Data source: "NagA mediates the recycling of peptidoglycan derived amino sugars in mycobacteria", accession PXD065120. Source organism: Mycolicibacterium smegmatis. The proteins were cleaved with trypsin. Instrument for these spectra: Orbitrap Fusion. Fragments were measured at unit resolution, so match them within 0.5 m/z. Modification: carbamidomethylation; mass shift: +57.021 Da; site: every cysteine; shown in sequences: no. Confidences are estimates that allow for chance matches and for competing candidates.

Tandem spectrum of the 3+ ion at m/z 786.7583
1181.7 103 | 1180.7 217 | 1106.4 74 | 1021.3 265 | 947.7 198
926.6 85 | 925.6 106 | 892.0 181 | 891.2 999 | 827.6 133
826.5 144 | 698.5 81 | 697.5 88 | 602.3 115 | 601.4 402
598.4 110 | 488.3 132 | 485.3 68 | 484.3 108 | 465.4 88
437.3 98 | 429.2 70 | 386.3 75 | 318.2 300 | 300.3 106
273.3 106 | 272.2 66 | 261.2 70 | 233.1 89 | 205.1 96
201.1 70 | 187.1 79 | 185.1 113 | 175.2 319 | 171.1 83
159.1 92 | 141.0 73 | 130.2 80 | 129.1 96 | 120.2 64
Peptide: FGLFIPQGWRLDLVDIPTDR
Probability: 0.90
Molecular formula: C111H168N28O29
Calculated monoisotopic mass: 2357.2532 Da
Precursor mass error: -0.1 ppm
Intensity explained: 59%
Bonds covered: 8 of 19
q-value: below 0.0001
Protein: Luciferase-like protein (MSMEI_5564, I7GFN4)
Position in protein: 3-22
Measured neutral mass: 2357.253 Da
Order not shown by the fragments: P6-D15, P17-D19
Fragment matches:
- Imm-W, 159.1
- y1, 175.2
- b2-H2O, 187.1
- b2, 205.1
- b4 2+, 233.1
- y2-H2O, 272.2
- b3-H2O, 300.3
- b3, 318.2
- a4, 437.3
- y4, 488.3
- y5, 601.4
- y5 iso1, 602.3
- y15 2+, 891.2
- y16 2+, 947.7
- y17 2+, 1021.3
- y19 2+, 1106.4